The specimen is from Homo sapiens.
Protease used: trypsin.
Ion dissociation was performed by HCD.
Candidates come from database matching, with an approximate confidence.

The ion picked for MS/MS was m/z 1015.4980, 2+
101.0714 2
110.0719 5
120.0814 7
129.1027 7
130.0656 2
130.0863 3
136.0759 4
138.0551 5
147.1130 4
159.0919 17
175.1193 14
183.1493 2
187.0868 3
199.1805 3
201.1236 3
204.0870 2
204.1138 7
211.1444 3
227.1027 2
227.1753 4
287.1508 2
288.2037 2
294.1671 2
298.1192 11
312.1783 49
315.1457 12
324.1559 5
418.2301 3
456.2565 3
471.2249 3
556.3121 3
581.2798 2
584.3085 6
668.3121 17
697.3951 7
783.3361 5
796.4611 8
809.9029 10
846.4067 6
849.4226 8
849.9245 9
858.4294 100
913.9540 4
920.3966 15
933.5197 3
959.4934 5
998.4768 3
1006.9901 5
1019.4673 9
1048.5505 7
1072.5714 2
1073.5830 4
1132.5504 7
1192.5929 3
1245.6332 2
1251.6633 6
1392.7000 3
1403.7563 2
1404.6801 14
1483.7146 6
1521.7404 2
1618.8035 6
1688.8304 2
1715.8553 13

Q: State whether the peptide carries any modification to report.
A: Nope.

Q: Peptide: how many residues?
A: The peptide is 17 residues long.

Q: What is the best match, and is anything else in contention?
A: WQPPEFLLVHDSGPDHR, secure

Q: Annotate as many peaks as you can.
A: Imm-Q = 101.0714, Imm-H = 110.0719, Imm-F = 120.0814, Imm-W = 159.0919, y1 = 175.1193, int LL-CO = 199.1805, int PE = 227.1027, int LL = 227.1753, a2 = 287.1508, y2-H2O = 294.1671, b2-NH3 = 298.1192, y2 = 312.1783, b2 = 315.1457, int PPE = 324.1559, int PPEF = 471.2249, y5 = 581.2798, int PPEFL = 584.3085, y6 = 668.3121, int PPEFLL = 697.3951, y7 = 783.3361, y14²⁺ = 809.9029, y15-H2O²⁺ = 849.4226, y15-NH3²⁺ = 849.9245, y15²⁺ = 858.4294, y16-NH3²⁺ = 913.9540, y8 = 920.3966, precursor-NH3²⁺ = 1006.9901, y9 = 1019.4673, y10 = 1132.5504, y11 = 1245.6332, y12 = 1392.7000, y13 = 1521.7404, y14 = 1618.8035, y15 = 1715.8553

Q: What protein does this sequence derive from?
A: Protein SON (SON, P18583), residues 2385 to 2401.

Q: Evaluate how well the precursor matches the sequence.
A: Calculation gives m/z 1015.4976, hence an error of +0.4 ppm.

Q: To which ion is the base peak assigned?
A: Peak m/z 858.4294 -> y15²⁺: the last 15 residues (PPEFLLVHDSGPDHR), charge 2+.

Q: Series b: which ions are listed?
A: b2.